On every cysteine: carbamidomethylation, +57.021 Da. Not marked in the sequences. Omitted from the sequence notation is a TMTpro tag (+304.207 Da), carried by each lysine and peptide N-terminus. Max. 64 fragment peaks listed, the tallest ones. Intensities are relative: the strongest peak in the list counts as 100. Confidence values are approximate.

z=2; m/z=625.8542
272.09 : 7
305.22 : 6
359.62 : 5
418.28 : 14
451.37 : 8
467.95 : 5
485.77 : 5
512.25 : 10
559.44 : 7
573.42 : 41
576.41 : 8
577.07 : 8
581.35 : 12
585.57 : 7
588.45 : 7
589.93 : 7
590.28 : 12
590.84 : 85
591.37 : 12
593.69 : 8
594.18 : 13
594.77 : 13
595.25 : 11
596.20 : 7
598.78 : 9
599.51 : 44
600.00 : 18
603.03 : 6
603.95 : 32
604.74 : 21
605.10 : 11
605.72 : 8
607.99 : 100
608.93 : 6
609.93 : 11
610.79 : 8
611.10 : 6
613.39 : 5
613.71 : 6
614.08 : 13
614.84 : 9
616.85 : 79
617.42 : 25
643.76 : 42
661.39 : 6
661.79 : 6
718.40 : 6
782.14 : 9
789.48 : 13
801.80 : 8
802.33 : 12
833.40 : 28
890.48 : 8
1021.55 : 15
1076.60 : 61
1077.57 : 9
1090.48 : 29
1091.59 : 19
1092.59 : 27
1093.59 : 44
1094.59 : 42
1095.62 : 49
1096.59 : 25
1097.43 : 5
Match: LTQAATADR - likely, 80% / IATAQTEGR - unlikely, 20%
Precursor neutral mass: 1249.694 Da
Identified fragments, assuming the first:
833.40 → y8
418.28 → b1
718.40 → b4
789.48 → b5
890.48 → b6
1076.60 → b8
272.09 → y2-H2O
616.85 → precursor-H2O++
1077.57 → b8 M+1

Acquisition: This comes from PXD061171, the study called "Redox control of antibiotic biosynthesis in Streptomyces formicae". Species sampled: Streptomyces formicae. Conditions of this sample: material: whole-cell biomass; medium: SFM agar; time: 5 days growth. Digest: trypsin. Precursors were fragmented using CID; instrument: Orbitrap Eclipse. Fragment tolerance: 0.5 m/z.